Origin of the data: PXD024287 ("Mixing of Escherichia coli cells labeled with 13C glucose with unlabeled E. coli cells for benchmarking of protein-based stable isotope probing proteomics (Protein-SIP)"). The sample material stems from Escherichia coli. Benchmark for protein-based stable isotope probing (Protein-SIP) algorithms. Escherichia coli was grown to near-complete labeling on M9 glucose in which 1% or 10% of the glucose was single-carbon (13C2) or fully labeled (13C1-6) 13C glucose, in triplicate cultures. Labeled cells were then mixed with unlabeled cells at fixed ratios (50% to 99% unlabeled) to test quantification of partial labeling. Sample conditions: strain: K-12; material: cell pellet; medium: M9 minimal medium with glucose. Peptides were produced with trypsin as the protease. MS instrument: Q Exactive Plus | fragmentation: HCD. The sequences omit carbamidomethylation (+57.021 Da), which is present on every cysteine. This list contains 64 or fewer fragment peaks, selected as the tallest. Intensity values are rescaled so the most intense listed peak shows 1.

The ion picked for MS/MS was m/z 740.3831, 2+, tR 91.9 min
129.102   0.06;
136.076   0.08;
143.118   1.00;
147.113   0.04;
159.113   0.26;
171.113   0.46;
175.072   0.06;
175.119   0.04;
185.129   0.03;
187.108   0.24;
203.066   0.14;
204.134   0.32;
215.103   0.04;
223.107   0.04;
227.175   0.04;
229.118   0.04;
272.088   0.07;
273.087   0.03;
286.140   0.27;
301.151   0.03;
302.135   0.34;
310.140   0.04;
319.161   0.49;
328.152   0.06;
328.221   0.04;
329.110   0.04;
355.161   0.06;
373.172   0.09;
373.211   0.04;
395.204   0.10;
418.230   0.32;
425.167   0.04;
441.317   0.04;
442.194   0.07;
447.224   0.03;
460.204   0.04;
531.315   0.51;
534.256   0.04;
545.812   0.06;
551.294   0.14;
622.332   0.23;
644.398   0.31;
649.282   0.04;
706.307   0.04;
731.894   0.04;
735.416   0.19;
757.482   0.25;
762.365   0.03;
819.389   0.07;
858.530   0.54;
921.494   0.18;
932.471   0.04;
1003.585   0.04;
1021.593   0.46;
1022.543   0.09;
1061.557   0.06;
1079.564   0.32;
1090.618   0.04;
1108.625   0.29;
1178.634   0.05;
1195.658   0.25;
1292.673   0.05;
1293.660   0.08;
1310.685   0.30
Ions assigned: 175.119 -> y1 +R; 395.204 -> y3 +GY; 551.294 -> y5 +GV; 622.332 -> y6 +A; 735.416 -> y7 +I; 921.494 -> y8 +W; 1022.543 -> y9 +T; 1079.564 -> y10 +G; 1178.634 -> y11 +V; 1293.660 -> y12 +D; 187.108 -> b2 +SV; 302.135 -> b3 +D; 1061.557 -> y10-H2O; 159.113 -> a2; 136.076 -> Y immonium
Best match: SVDVGTWIAGVGYR - confident
Modified residues: none
Elemental formula: C67H102N18O20
Calculated mass: 1478.7518 Da
Precursor error: -0.1 ppm
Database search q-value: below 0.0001
Protein's organism: Escherichia coli
Measured neutral mass: 1478.752 Da
Residues whose order the peaks leave open: S1-V2, G10-V11, G12-Y13
Likely co-fragmented peptide: GLDSSYTLILVDGK, charge 2, m/z 740.90; its peaks: 147.113 -> y1; 171.113 -> b2; 204.134 -> y2; 286.140 -> b3; 319.161 -> y3; 373.172 -> b4; 418.230 -> y4; 460.204 -> b5; 531.315 -> y5; 644.398 -> y6; 757.482 -> y7; 858.530 -> y8; 1021.593 -> y9; 1108.625 -> y10; 1195.658 -> y11; 1310.685 -> y12